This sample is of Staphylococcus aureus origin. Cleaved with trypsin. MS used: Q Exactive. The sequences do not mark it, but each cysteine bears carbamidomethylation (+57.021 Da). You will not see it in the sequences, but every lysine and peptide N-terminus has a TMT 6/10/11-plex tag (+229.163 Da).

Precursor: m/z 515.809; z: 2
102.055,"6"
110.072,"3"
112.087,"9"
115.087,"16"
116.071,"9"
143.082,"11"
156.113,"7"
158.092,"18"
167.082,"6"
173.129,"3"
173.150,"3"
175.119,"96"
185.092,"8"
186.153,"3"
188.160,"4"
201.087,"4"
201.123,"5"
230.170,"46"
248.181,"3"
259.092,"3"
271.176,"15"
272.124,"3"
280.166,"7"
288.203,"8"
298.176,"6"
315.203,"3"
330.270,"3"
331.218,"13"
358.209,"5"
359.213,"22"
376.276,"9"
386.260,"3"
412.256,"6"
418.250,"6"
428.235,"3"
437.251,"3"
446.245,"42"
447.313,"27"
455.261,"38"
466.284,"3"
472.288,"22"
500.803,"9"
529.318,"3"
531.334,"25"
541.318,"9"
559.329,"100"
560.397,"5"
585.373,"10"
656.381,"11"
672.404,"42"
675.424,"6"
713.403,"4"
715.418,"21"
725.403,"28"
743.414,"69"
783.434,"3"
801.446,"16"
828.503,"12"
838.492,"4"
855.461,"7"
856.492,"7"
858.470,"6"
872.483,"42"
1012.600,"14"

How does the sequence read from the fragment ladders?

Precursor: m/z 515.809; charge: 2+; neutral mass: 1029.603 Da.

The y ions, taken from the C-terminus, build up from water plus a proton (19.018):
y1 175.119: +156.101 = R
y2 288.203: +113.084 = L/I
y4 472.288: +184.085 = possibly P + S (order not shown)
y5 585.373: +113.085 = L/I
y6 672.404: +87.031 = S
Taking the last y ion from MH+ leaves 358.21 = E with the terminal +229.16

In the b series, reading runs from the N-terminus and begins at a proton (1.007):
b1 359.213: +358.206 = E with the terminal +229.16
b2 446.245: +87.032 = S
b3 559.329: +113.084 = L/I
b4 656.381: +97.052 = P
b5 743.414: +87.033 = S
b6 856.492: +113.078 = L/I
Gap between the last b ion and the whole peptide (MH+, less water): 156.11 = R

So the match is ESLPSIR, and its mass works out to 1029.602 Da. The steps do not tell L from I, so the letters chosen there are not shown by the ladders.

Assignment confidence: 0.99
Assigned peaks:
- imm. E, 102.055
- imm. R-NH3, 112.087
- y1-NH3, 158.092
- int(PS-H2O), 167.082
- int(SL-CO), 173.129
- y1, 175.119
- int(PS), 185.092
- int(SL), 201.123
- whole tag, 230.170
- y2-NH3, 271.176
- int(SLP-H2O), 280.166
- y2, 288.203
- int(SLP), 298.176
- a1, 331.218
- y3-NH3, 358.209
- b1, 359.213
- a2, 418.250
- b2-H2O, 428.235
- b2, 446.245
- y4-NH3, 455.261
- y4, 472.288
- a3, 531.334
- b3-H2O, 541.318
- b3, 559.329
- y5, 585.373
- b4, 656.381
- y6, 672.404
- a5, 715.418
- b5-H2O, 725.403
- b5, 743.414
- a6, 828.503
- b6-H2O, 838.492
- b6, 856.492